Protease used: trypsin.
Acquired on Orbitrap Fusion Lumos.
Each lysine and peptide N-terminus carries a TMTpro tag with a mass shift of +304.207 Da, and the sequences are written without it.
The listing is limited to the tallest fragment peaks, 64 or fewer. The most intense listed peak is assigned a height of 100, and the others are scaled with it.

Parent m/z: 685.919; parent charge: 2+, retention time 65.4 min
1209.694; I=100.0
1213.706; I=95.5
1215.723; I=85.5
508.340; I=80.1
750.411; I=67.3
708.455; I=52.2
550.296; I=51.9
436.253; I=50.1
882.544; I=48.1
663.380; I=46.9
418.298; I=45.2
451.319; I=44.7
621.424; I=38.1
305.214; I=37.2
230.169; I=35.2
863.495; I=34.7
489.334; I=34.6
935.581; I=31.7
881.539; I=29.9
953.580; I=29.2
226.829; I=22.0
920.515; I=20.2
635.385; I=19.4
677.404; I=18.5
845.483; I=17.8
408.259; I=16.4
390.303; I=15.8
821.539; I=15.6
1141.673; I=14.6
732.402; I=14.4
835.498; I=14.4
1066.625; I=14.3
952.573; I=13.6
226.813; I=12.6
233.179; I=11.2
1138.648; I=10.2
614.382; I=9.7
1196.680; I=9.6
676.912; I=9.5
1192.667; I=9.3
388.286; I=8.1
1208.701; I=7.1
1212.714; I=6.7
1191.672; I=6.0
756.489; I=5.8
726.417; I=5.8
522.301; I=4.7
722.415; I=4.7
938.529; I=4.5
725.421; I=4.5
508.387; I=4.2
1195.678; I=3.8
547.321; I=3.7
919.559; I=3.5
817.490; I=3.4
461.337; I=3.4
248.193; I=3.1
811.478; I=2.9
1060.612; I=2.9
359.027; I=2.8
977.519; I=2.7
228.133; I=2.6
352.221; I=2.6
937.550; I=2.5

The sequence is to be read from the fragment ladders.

A precursor at m/z 685.919 with charge 2+ means a neutral mass of 1369.823 Da.

y ladder as read from the C-terminus, with water plus a proton (19.018) as the base:
y1 451.319: +432.301 = K(+304.21)
y2 508.340: +57.021 = G
y3 621.424: +113.084 = L/I
y4 708.455: +87.031 = S
y5 821.539: +113.084 = L/I
y6 935.581: +114.042 = N
Difference between MH+ and the last y ion: 435.25 = M with the terminal +304.21

Stepping through the b ions from the N-terminus, beginning from a proton (1.007):
b1 436.253: +435.246 = M with the terminal +304.21
b2 550.296: +114.043 = N
b3 663.380: +113.084 = L/I
b4 750.411: +87.031 = S
b5 863.495: +113.084 = L/I
b6 920.515: +57.020 = G
What is left from the last b ion to MH+ less water: 432.31 = K(+304.21)

The peptide comes out as MNLSIGK, calculated mass 1369.825 Da. Note that the steps do not separate L from I.

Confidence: near certain
Labelled peaks:
y2: 508.340
b4: 750.411
y4: 708.455
b2: 550.296
b1: 436.253
b3: 663.380
y1: 451.319
y3: 621.424
tag ion: 305.214
b5: 863.495
y6: 935.581
b6: 920.515
a3: 635.385
prec-NH3++: 677.404
b5-H2O: 845.483
a1: 408.259
y5: 821.539
b4-H2O: 732.402
a5: 835.498
prec-H2O++: 676.912
a2: 522.301
a4: 722.415
int NL: 228.133
Probable co-eluting peptide: IAPGLYK (2+), giving b2 489.334, y2 614.382, b5 756.489, y5 881.539, b6 919.559, y6 952.573